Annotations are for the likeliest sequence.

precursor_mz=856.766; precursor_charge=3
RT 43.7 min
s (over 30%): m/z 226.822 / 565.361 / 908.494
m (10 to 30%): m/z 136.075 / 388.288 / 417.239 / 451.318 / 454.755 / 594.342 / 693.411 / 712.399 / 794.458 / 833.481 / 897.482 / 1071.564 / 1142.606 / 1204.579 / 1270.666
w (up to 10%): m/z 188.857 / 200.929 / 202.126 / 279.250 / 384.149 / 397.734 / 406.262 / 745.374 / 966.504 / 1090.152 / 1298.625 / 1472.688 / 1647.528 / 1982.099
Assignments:
451.318 → y1
565.361 → y2
712.399 → y3
897.482 → y5
1298.625 → y9
406.262 → b1
594.342 → b3
693.411 → b4
794.458 → b5
908.494 → b7
1071.564 → b8
1142.606 → b9
1270.666 → b10
833.481 → b6-18
136.075 → Imm-Y
Peptide call: [TMTpro]-TSTVTGGYAQSDAQGQM[Oxidation]NK[TMTpro] - very strong
Mods: a TMTpro tag on the N-terminus, oxidation on M17 and a TMTpro tag on K19
Chemical formula: C94[13C]14H176N26[15N]4O39S
Calculated mass: 2567.2783 Da
Share of listed intensity explained: 55%
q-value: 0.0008
Observed mass: 2567.276 Da
Peptide ends: one end was not made by the enzyme

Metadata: The digesting enzyme was trypsin. Mass spectrometer used: Orbitrap Fusion Lumos.